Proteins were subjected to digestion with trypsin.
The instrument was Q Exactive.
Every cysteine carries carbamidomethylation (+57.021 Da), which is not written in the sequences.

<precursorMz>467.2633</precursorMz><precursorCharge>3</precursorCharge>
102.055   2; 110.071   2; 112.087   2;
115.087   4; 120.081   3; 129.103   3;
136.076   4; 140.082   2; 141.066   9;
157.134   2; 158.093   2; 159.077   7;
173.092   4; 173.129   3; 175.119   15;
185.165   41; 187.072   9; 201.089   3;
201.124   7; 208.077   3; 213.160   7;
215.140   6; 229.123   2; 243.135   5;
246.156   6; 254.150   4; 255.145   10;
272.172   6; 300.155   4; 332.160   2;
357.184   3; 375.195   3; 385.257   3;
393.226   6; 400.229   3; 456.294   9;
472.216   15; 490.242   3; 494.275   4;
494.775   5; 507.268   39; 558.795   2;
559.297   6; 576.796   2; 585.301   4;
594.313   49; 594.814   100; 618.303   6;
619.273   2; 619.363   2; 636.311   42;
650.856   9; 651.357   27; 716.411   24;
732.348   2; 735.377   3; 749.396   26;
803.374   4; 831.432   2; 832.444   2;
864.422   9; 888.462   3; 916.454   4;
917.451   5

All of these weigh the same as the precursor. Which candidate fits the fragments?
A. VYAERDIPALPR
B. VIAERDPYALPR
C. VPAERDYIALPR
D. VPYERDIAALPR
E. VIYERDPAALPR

Chosen: B (VIAERDPYALPR).

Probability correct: 99%
Ions assigned: 102.06 imm. E, 112.09 imm. R-NH3, 136.08 imm. Y, 158.09 y1-NH3, 175.12 y1, 185.17 a2, 213.16 b2, 255.15 y2-NH3, 272.17 y2, 332.16 int PYA, 385.26 y3, 456.29 y4, 472.22 int AERD, 494.28 y8++, 558.80 y9++, 594.31 y10++, 619.36 y5, 650.86 y11++, 716.41 y6, 831.43 y7